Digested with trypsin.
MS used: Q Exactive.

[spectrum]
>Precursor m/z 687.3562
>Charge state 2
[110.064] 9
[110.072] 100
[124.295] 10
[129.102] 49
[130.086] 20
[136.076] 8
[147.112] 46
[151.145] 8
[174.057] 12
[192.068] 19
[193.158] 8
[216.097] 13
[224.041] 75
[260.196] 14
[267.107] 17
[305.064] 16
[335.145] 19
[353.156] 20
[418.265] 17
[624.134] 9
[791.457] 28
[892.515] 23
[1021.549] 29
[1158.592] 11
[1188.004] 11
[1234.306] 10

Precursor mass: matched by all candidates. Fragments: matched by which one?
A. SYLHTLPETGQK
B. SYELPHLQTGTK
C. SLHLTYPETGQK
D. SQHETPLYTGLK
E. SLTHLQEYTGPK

D, sequence SQHETPLYTGLK. Compare the matched b and y ions: 1 for A, 1 for B, 1 for C, 8 for D and 1 for E.

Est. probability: 99%
Identified fragments: y1 at 147.112; y2 at 260.196; y4 at 418.265; y7 at 791.457; y8 at 892.515; y9 at 1021.549; b2 at 216.097; b3 at 353.156; y1-18 at 129.102; y1-17 at 130.086; b3-18 at 335.145; int HE at 267.107; imm H at 110.072; imm Y at 136.076